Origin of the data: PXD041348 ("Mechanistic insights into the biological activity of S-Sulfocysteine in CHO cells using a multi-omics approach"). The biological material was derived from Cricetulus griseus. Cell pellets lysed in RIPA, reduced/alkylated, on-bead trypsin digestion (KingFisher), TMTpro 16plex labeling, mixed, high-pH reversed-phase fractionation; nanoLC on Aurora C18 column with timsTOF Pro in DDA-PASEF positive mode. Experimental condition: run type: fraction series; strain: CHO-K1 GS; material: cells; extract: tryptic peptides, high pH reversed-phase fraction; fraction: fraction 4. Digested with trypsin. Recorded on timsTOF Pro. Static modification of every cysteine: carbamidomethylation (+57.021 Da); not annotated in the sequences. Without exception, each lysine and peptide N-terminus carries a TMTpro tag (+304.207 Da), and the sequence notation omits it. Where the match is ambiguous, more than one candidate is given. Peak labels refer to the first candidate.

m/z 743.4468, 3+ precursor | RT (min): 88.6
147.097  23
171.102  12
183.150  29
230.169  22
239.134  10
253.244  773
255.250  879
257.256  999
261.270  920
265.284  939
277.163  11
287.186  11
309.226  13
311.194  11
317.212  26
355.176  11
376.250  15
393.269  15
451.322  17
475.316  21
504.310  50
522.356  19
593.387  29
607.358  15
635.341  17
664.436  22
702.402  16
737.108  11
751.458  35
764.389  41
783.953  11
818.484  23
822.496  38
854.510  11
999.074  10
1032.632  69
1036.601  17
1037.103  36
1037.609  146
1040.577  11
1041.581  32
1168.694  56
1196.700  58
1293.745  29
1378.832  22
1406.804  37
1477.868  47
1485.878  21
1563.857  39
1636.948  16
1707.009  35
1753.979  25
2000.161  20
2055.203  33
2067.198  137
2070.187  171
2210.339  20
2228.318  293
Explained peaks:
m/z 451.322: y1 +K
m/z 522.356: y2 +A
m/z 593.387: y3 +A
m/z 664.436: y4 +A
m/z 751.458: y5 +S
m/z 822.496: y6 +A
m/z 1032.632: y8 +PL
m/z 1753.979: y11 +CEK
m/z 475.316: b2 +GL
m/z 635.341: b3 +C
m/z 764.389: b4 +E
m/z 1196.700: b5 +K
m/z 1293.745: b6 +P
m/z 1477.868: b8 +LA
m/z 818.484: b10(2+) +SA
m/z 1707.009: b11 +A
m/z 607.358: a3
m/z 1168.694: a5
m/z 2228.318: p
Candidates:
1) GLCEKPLASAAAK 90%
Mods: only the fixed ones | Theoretical neutral mass: 2227.3180 Da | Mass error: +0.3 ppm | Share of listed intensity explained: 14% | Cleavages seen: 11 of 12 | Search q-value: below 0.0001 | Order not fixed by the main ion series: G1-L2